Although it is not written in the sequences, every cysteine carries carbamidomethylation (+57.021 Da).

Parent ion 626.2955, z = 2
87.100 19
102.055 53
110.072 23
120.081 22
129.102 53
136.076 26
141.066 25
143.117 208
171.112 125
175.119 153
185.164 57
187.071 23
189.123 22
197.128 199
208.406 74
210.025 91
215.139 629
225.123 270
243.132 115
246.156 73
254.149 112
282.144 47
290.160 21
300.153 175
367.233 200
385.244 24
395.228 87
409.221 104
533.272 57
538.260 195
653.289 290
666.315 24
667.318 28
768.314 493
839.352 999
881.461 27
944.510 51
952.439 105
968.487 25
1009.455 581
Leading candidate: ELGLADDEYAR
Reliability: very strong, 99%
Alternatives: none found
Theoretical neutral mass: 1250.5779 Da
Protein match: Phosphoribosylformylglycinamidine synthase subunit PurL (purL, A0A9R0UED3)
Species: Amycolatopsis mediterranei
Observed mass: 1250.576 Da
Order not fixed by the main ion series: E1-L2
Interpreted peaks:
87.100 19 none
102.055 53 a1
110.072 23 none
120.081 22 none
129.102 53 none
136.076 26 Y immonium
141.066 25 none
143.117 208 internal-LG-CO
171.112 125 internal-LG
175.119 153 y1
185.164 57 none
187.071 23 internal-AD
189.123 22 none
197.128 199 none
208.406 74 none
210.025 91 none
215.139 629 a2
225.123 270 b2-H2O
243.132 115 b2
246.156 73 y2
254.149 112 none
282.144 47 b3-H2O
290.160 21 none
300.153 175 b3
367.233 200 none
385.244 24 none
395.228 87 b4-H2O
409.221 104 y3
533.272 57 none
538.260 195 y4
653.289 290 y5
666.315 24 none
667.318 28 none
768.314 493 y6
839.352 999 y7
881.461 27 none
944.510 51 none
952.439 105 y8
968.487 25 none
1009.455 581 y9

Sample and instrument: Organism: Amycolatopsis mediterranei S699. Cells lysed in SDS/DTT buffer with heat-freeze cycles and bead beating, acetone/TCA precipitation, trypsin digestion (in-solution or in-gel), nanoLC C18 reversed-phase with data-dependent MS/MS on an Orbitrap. Sample details: material: cells. The digest was prepared with trypsin. The instrument in this experiment was Q Exactive.